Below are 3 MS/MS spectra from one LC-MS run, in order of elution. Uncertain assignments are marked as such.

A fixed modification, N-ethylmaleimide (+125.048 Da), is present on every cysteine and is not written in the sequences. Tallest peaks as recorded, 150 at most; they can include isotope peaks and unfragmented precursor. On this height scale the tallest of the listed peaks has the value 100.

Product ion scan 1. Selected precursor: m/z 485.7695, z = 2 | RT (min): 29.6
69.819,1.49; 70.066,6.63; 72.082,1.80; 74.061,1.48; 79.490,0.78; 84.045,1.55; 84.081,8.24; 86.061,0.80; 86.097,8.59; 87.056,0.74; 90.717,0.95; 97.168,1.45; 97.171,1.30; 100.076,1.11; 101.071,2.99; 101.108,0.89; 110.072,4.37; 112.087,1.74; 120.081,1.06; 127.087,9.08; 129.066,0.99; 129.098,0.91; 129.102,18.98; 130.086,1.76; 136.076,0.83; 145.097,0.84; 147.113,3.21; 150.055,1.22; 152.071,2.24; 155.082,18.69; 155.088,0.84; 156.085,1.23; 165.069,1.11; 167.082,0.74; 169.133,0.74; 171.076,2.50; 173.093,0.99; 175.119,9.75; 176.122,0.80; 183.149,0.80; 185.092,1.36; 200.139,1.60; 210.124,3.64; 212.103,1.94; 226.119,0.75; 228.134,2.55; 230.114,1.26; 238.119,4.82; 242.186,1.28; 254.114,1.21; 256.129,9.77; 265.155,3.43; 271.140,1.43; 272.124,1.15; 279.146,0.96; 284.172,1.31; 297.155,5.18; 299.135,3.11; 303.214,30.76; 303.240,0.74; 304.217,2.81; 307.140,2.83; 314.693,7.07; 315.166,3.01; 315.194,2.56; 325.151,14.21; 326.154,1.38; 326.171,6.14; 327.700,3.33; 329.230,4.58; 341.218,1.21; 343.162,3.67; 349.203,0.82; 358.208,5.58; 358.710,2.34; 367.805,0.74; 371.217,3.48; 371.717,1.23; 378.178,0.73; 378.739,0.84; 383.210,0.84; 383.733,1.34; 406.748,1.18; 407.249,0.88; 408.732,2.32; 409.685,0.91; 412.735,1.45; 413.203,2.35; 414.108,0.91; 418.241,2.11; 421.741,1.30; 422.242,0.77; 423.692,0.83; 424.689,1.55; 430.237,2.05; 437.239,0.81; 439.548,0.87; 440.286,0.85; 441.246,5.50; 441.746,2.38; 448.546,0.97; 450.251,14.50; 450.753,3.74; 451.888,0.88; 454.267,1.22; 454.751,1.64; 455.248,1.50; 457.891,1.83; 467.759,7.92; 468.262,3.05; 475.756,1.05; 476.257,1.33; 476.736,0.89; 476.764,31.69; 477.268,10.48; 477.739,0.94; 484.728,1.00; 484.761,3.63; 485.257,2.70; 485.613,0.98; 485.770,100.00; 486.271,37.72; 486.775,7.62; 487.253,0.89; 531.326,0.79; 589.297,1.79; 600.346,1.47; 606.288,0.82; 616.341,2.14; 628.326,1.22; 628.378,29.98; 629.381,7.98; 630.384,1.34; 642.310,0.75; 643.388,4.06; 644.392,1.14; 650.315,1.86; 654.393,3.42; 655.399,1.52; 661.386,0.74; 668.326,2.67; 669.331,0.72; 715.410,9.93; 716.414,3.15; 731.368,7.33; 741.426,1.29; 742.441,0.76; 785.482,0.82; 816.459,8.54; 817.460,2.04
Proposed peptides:
* (+26)-AGTSPLDKR 45%
Labelled peaks:
70.066,imm(P)
74.061,imm(T)
84.081,imm(K-NH3)
86.097,imm(L/I)
101.108,imm(K)
112.087,imm(R-NH3)
127.087,a2
155.082,b2
156.085,b2+i
167.082,int(SP-H2O)
175.119,y1
176.122,y1+i
185.092,int(SP)
228.134,a3
238.119,b3-H2O
256.129,b3
303.214,y2
304.217,y2+i
314.693,y5^2
315.166,a4
315.194,y5^2+i
325.151,b4-H2O
326.154,b4-H2O+i
326.171,int(PLD)
343.162,b4
349.203,y6-H2O^2
358.208,y6^2
358.710,y6^2+i
408.732,y7^2
413.203,int(SPLD)
418.241,y3
437.239,y8^2
454.267,int(PLDK)
476.764,precursor-H2O^2
477.268,precursor-H2O^2+i
485.770,precursor^2
486.271,precursor^2+i
486.775,precursor^2+2i
531.326,y4
628.378,y5
629.381,y5+i
630.384,y5+2i
650.315,b7-H2O
668.326,b7
669.331,b7+i
715.410,y6
716.414,y6+i
816.459,y7
817.460,y7+i

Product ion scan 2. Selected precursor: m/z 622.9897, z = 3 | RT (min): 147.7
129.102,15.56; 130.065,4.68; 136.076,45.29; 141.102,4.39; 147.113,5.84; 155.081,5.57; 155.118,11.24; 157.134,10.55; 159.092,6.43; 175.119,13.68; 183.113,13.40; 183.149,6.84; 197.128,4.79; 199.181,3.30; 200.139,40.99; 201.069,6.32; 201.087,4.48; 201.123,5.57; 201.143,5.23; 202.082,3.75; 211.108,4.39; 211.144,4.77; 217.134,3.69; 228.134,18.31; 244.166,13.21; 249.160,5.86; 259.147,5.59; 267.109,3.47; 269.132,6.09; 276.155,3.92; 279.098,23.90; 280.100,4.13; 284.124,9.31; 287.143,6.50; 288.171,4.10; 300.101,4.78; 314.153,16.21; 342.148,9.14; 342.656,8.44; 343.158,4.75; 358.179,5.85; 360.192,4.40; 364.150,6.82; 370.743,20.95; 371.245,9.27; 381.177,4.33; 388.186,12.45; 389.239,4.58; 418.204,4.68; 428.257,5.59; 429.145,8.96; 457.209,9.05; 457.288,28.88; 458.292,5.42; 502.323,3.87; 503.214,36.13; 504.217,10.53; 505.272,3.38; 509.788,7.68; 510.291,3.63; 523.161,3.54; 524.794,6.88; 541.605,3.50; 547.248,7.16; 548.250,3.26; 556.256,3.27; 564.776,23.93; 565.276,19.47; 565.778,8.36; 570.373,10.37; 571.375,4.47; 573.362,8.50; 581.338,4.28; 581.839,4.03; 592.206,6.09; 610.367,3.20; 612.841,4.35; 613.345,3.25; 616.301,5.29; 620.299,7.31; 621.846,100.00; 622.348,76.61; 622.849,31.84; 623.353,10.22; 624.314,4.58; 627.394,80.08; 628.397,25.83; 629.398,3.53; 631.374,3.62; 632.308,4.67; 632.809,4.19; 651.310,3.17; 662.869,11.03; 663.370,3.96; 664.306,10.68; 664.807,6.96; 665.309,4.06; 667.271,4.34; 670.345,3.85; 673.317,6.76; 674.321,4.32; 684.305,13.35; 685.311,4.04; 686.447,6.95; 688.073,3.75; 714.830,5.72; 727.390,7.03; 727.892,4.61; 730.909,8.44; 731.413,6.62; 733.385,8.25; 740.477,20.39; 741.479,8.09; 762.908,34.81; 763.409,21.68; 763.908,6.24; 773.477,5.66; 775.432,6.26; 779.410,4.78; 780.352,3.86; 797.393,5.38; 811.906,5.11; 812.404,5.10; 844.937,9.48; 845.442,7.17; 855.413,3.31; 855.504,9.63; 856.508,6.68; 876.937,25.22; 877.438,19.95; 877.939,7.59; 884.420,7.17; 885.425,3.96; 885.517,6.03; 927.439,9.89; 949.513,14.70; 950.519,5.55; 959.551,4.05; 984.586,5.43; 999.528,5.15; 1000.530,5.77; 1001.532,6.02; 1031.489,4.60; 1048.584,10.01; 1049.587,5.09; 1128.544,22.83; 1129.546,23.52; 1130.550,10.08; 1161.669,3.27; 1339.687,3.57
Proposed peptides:
* ICAEYIVGLKM(ox)ETVR with an M+1 precursor 99%
Modifications: oxidation on M11; Molecular formula: C82H136N20O25S2; Bonds covered: 10 of 14; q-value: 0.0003; Protein: Coatomer subunit alpha (alphaCOP, O77285); Position in protein: 1066-1080
Labelled peaks:
136.076,imm(Y)
175.119,y1
314.153,a2
342.148,b2
524.794,y9^2
581.338,y10^2
581.839,y10^2+i
651.310,y5
662.869,y11^2
663.370,y11^2+i
727.390,y12^2
727.892,y12^2+i
730.909,y13-CH4SO^2
731.413,y13-CH4SO^2+i
762.908,y13^2
763.409,y13^2+i
763.908,y13^2+2i
779.410,y6
844.937,y14-CH4SO^2
845.442,y14-CH4SO^2+i
876.937,y14^2
877.438,y14^2+i
877.939,y14^2+2i
885.517,y8-CH4SO
949.513,y8
950.519,y8+i
984.586,y9-CH4SO
1048.584,y9
1049.587,y9+i
1161.669,y10

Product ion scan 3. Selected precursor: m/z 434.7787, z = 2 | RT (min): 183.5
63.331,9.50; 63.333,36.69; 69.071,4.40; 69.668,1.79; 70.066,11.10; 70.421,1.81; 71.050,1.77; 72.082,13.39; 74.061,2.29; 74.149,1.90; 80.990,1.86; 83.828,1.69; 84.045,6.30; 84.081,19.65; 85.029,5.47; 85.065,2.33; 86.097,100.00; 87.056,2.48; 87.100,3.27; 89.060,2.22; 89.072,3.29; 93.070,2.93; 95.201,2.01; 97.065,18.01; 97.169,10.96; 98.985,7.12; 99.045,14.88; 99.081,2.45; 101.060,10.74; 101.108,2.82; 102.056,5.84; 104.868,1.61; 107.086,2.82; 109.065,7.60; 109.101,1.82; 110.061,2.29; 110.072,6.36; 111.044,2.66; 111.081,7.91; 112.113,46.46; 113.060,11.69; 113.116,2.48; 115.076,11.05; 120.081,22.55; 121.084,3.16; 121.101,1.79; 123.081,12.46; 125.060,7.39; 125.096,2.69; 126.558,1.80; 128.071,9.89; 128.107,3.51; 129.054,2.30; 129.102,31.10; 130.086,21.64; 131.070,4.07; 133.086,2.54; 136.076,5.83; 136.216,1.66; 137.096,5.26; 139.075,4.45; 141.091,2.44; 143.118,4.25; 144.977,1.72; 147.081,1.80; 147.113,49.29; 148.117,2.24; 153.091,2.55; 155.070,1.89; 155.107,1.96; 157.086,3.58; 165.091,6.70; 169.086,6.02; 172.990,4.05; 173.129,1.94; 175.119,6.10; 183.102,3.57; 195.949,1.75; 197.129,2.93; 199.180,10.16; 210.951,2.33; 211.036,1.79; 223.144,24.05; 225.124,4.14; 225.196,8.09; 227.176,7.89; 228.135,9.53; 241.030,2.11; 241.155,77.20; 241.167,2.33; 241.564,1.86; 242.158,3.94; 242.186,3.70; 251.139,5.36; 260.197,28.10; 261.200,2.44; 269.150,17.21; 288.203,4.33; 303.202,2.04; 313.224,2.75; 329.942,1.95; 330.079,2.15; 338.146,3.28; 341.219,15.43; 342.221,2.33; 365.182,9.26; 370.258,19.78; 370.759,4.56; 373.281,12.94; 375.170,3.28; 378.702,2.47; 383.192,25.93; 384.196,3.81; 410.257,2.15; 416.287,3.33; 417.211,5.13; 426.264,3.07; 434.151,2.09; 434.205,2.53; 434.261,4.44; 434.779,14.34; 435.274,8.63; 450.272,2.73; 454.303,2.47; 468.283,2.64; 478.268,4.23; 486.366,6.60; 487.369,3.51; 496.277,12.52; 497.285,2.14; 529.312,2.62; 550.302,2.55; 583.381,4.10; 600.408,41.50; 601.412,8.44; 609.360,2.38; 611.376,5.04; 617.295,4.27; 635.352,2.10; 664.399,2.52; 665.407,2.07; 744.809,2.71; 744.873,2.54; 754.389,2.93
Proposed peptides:
* (+26)-ELNLLLK 75%
Labelled peaks:
84.045,imm(E-H2O)
84.081,imm(K-NH3)
86.097,imm(L/I)
87.056,imm(N)
87.100,imm(L/I)+i
101.108,imm(K)
102.056,imm(E)
128.071,a1
129.102,y1-H2O
130.086,y1-NH3
147.113,y1
148.117,y1+i
199.180,int(LL-CO)
227.176,int(LL)
228.135,int(LN)
241.155,a2
242.158,a2+i
242.186,y2-H2O
251.139,b2-H2O
260.197,y2
261.200,y2+i
269.150,b2
341.219,int(LNL)
342.221,int(LNL)+i
365.182,b3-H2O
373.281,y3
383.192,b3
384.196,b3+i
426.264,precursor-NH3^2
434.779,precursor^2
454.303,int(LNLL)
468.283,a4
478.268,b4-H2O
486.366,y4
487.369,y4+i
496.277,b4
497.285,b4+i
583.381,y5-NH3
600.408,y5
601.412,y5+i
609.360,b5

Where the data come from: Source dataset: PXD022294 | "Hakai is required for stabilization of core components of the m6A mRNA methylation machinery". Sample organism: Drosophila melanogaster. Recorded for this sample: strain: S2R+; material: cells; genotype: control knockdown (lacZ dsRNA). The protein sample was treated with trypsin for digestion. Acquired on Q Exactive Plus with HCD.